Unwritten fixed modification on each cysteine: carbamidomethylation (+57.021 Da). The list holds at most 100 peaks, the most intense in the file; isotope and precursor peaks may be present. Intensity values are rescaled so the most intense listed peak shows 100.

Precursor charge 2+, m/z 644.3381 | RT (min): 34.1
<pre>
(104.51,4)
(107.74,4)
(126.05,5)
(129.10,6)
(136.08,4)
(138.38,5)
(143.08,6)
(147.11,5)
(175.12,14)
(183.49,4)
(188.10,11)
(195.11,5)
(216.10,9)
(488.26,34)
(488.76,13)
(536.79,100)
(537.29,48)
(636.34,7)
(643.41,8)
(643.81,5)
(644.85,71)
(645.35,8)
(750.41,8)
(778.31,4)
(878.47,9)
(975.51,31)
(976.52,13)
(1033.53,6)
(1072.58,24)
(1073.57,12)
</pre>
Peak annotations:
mz,ion
175.12,y1
750.41,y6
878.47,y7
975.51,y8
488.26,y8^2+
1072.58,y9
536.79,y9^2+
216.10,b2
188.10,a2
195.11,PP internal
136.08,immonium Y
488.76,y8^2+ isotope
537.29,y9^2+ isotope
976.52,y8 isotope
1073.57,y9 isotope
Proposed sequence: NTPPQGEIYIR
Match confidence: 0.99
Close rivals: none
Formula: C57H90N16O18; Explained intensity: 69%; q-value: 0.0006; Protein: AMP-dependent synthetase/ligase domain-containing protein (ASPBRDRAFT_43208, A0A1L9UJP5); Precursor neutral mass: 1286.662 Da; Residues whose order the peaks leave open: N1-T2, G6-I10

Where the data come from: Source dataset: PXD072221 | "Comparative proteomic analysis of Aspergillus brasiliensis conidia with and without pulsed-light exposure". The analysed material came from Aspergillus brasiliensis CBS 101740. Protein cleavage by trypsin. Acquisition instrument: Q Exactive HF.